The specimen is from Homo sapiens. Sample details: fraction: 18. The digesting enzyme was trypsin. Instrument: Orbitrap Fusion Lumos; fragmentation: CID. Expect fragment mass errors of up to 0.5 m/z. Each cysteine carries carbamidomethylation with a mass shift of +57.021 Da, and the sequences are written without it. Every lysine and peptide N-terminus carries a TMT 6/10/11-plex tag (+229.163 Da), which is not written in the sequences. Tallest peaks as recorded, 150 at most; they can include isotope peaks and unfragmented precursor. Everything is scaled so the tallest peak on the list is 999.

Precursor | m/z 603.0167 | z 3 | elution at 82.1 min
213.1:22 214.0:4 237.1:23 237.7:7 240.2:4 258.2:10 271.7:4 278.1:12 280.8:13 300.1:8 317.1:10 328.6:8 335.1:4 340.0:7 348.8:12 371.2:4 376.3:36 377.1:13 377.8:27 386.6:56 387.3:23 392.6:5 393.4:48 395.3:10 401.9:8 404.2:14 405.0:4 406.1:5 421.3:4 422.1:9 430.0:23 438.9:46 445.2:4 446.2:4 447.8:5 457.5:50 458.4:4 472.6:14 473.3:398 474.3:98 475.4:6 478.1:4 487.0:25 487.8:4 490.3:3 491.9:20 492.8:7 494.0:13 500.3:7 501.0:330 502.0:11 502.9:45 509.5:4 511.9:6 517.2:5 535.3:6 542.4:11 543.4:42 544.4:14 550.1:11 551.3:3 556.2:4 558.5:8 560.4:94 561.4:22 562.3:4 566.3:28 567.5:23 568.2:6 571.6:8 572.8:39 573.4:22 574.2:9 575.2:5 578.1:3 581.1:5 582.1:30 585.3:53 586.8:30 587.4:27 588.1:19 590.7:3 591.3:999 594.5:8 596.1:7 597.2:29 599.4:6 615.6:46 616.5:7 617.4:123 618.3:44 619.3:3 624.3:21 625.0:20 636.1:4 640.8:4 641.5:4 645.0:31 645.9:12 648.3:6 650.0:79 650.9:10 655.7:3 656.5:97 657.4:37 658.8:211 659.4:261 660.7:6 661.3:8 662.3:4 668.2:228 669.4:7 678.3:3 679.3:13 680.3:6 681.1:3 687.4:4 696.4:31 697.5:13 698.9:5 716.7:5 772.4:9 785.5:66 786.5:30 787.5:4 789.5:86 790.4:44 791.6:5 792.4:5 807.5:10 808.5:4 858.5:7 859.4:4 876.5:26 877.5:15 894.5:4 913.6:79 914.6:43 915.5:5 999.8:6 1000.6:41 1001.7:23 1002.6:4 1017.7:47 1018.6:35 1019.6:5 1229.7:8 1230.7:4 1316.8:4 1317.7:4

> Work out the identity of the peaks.
376.3 y1 +K, 473.3 y2 +P, 237.1 y2^2, 560.4 y3 +S, 617.4 y4 +G, 543.4 b3 +TVI, 656.5 b4 +I, 785.5 b5 +E, 913.6 b6 +Q, 457.5 b6^2, 1000.6 b7 +S, 501.0 b7^2, 668.2 b10^2 +W(+3.99)GS, 789.5 y5-H2O, 876.5 y6-H2O, 658.8 b10-H2O^2, 377.1 y1+i, 474.3 y2+i, 544.4 b3+i, 561.4 y3+i, 618.3 y4+i, 657.4 b4+i, 786.5 b5+i, 877.5 y6-H2O+i, 914.6 b6+i, 1001.7 b7+i

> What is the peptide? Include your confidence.
TVIIEQSW(+3.99)GSPK
Estimated probability: 0.90

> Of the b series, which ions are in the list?
b3, b4, b5, b6, b7 and b10.

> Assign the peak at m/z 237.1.
m/z 237.1: y2^2, the last 2 residues (PK), charge 2+.

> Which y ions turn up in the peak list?
y1, y2, y3 and y4.